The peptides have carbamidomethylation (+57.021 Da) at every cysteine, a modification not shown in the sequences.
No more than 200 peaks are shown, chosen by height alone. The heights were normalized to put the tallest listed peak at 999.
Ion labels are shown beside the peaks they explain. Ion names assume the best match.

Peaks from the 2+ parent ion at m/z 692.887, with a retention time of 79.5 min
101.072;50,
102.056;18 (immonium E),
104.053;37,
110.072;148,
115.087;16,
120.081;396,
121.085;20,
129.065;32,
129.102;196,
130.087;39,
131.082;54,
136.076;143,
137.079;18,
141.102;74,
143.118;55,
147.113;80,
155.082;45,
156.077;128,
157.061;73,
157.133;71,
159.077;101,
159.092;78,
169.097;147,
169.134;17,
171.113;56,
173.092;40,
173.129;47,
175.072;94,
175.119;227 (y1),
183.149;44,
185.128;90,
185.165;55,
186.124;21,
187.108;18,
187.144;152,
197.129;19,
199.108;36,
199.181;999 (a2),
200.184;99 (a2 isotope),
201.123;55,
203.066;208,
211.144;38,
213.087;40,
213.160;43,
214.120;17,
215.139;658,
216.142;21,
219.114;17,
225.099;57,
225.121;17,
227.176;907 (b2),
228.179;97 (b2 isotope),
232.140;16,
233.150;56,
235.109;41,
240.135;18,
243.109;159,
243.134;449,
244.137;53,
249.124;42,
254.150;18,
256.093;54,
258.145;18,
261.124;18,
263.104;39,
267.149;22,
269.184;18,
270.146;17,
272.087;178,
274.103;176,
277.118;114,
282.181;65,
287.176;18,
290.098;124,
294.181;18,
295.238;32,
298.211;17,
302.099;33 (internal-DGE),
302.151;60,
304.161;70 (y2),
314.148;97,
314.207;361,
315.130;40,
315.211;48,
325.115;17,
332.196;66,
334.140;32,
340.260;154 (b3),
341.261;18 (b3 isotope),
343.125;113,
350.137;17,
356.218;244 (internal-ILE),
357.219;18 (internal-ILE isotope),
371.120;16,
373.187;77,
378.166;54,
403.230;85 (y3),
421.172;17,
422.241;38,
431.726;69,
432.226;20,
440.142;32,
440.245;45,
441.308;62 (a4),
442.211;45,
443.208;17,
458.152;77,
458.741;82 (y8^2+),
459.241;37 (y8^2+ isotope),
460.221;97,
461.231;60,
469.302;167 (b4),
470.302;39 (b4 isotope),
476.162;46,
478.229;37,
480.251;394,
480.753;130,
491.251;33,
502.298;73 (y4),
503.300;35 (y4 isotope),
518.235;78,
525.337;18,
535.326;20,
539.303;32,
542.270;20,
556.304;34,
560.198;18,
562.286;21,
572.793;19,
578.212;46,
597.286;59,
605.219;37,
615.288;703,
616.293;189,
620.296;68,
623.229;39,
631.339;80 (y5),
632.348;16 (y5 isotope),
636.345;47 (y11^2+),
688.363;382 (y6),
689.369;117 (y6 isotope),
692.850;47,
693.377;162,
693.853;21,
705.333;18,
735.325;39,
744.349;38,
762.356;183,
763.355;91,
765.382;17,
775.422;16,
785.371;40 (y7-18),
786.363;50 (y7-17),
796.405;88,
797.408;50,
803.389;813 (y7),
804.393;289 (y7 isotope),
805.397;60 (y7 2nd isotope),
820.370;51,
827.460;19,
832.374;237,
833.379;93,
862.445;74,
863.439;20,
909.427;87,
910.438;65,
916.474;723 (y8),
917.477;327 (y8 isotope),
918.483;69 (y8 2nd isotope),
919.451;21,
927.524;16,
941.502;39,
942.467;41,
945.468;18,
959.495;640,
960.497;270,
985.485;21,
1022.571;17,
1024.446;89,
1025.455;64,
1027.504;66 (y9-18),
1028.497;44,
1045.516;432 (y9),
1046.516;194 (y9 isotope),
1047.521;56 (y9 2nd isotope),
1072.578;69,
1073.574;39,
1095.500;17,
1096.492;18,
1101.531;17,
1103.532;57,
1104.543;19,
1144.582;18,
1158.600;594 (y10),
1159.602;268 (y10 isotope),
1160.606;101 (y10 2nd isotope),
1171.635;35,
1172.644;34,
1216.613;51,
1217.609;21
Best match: LILELDGEVVER, secure
PTMs: none | Molecular formula: C61H105N15O21 | Calculated monoisotopic mass: 1383.7609 Da | Bond coverage: 11 of 11 | Neutral mass: 1383.759 Da | Stretches of unproven order: none
Another precursor seems to contribute: TLVIPPELGYGAR [z=2] - 215.139 b2; 314.207 b3; 862.445 y8; 959.495 y9; 1072.578 y10

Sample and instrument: The material is from Methylocystis hydrogenophila. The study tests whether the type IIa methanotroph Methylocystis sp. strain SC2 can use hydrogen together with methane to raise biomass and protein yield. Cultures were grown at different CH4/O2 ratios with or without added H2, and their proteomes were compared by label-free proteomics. Recorded for this sample: strain: SC2; material: cells. The proteins had been digested by trypsin. The data come from Q Exactive.